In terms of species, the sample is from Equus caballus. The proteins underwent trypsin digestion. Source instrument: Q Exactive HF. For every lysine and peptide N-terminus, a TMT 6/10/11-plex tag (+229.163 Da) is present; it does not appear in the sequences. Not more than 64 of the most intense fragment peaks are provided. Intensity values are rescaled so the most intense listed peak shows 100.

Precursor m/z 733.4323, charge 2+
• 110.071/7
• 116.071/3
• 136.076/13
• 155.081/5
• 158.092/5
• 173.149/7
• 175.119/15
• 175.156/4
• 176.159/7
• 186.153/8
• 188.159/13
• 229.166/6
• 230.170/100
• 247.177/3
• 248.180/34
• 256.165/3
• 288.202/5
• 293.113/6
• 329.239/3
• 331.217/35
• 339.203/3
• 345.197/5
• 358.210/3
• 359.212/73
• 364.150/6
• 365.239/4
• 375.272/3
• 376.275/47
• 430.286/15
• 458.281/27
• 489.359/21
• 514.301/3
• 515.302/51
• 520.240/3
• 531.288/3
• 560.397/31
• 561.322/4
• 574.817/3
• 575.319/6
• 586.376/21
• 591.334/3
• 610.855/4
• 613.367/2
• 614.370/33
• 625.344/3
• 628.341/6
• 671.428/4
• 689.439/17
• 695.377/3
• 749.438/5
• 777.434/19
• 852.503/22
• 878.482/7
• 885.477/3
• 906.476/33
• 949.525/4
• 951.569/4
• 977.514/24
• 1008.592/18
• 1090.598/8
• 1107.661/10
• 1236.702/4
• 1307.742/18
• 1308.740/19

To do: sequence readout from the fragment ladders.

The precursor has m/z 733.4323 and charge 2+, which gives a neutral mass of 1464.850 Da.

y series, reading in from the C-terminus, initial value water plus a proton (19.018):
y1 376.275: +357.257 = K(+229.16)
y2 489.359: +113.084 = L/I
y3 560.397: +71.038 = A
y4 689.439: +129.042 = E
y5 852.503: +163.064 = Y
y6 951.569: +99.066 = V
y7 1008.592: +57.023 = G
y8 1107.661: +99.069 = V
What remains between the final y ion and the whole peptide (MH+)? 358.20 = E with the terminal +229.16

b ladder, read from the N-terminal end, beginning with a proton (1.007):
b1 359.212: +358.205 = E with the terminal +229.16
b2 458.281: +99.069 = V
b3 515.302: +57.021 = G
b4 614.370: +99.068 = V
b5 777.434: +163.064 = Y
b6 906.476: +129.042 = E
b7 977.514: +71.038 = A
b8 1090.598: +113.084 = L/I
Last b -> MH+ - H2O (whole peptide): 357.25 = K(+229.16)

The spectrum is assigned to EVGVYEALK, calculated mass 1464.859 Da. The steps do not tell L from I, so the letters chosen there are not shown by the ladders.

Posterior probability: 0.99
Fragment matches: intact tag (230.170), b1 (359.212), b3 (515.302), y1 (376.275), a1 (331.217), b4 (614.370), b6 (906.476), y3 (560.397), b2 (458.281), b7 (977.514), y5 (852.503), y2 (489.359), a4 (586.376), b5 (777.434), y7 (1008.592), y4 (689.439), a2 (430.286), Imm-Y (136.076), y8 (1107.661), b8 (1090.598), a6 (878.482), int(YE) (293.113), int(YEA) (364.150), a5 (749.438), y6 (951.569), y4-H2O (671.428), a7 (949.525), int(VGV) (256.165)